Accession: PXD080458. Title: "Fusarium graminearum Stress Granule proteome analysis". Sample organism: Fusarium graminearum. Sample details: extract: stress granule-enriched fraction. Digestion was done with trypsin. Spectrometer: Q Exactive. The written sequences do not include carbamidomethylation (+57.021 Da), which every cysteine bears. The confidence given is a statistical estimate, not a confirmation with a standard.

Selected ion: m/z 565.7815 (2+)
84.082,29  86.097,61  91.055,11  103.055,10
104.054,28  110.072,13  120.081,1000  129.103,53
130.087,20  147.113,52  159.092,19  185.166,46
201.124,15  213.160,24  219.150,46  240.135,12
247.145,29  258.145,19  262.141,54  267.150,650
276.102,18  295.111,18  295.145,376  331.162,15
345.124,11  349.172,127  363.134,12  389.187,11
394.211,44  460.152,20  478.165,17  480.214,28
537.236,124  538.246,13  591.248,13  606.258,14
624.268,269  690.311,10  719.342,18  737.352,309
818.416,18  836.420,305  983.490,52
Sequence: FFVLSGMSDK
Reliability: near certain, 99%
Close rivals: none in contention
Molecular formula: C52H79N11O15S
Theoretical neutral mass: 1129.5478 Da
Matched intensity: 96%
Source protein: GCS light chain (FUG_LOCUS506485, A0A2H3H1I5)
Organism: Gibberella zeae
Residues whose order the peaks leave open: none
Assigned peaks:
84.082	immonium K-NH3
86.097	immonium L/I
104.054	immonium M
120.081	immonium F
129.103	y1-H2O
130.087	y1-NH3
147.113	y1
185.166	int. VL-CO
201.124	int. LS
213.160	int. VL
219.150	int. FV-CO
240.135	int. LSG-H2O
247.145	int. FV
258.145	int. LSG
262.141	y2
267.150	a2
276.102	int. SGM
295.145	b2
331.162	y3-H2O
349.172	y3
363.134	int. SGMS
389.187	int. LSGM
394.211	b3
480.214	y4
537.236	y5
606.258	y6-H2O
624.268	y6
719.342	y7-H2O
737.352	y7
818.416	y8-H2O
836.420	y8
983.490	y9